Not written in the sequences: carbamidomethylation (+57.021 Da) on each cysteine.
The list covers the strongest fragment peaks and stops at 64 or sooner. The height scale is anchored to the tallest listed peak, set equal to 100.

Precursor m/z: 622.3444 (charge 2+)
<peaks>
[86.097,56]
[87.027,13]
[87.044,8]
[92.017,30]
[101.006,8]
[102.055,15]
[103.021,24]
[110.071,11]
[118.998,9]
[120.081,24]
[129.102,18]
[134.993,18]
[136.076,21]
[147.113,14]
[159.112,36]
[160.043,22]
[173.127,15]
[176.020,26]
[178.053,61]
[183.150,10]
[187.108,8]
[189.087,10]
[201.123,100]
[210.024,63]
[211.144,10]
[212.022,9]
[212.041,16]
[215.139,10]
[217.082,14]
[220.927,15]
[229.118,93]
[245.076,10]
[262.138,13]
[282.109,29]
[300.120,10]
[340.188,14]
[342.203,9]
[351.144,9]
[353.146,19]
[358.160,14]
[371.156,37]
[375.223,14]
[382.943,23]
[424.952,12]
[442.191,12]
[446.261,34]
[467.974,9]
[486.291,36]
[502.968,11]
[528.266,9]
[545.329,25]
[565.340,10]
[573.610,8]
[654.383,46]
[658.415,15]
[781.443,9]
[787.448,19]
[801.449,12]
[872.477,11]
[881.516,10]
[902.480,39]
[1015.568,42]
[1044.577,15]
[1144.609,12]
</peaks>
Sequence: VELDELVALDK - 0.99
Modifications: none
Molecular formula: C55H94N12O20
Theoretical neutral mass: 1242.6707 Da
Error: +2.8 ppm
Order not fixed by the main ion series: none
Identified fragments: 86.097 immonium L/I; 102.055 immonium E; 129.102 y1-H2O; 147.113 y1; 201.123 a2; 229.118 b2; 262.138 y2; 342.203 b3; 358.160 internal ELD; 375.223 y3; 446.261 y4; 545.329 y5; 658.415 y6; 787.448 y7; 902.480 y8; 1015.568 y9; 1144.609 y10

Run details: Origin (species): Arabidopsis thaliana. Experimental condition: material: flowers, immunoprecipitated. The sample was digested using trypsin. Spectra from Q Exactive.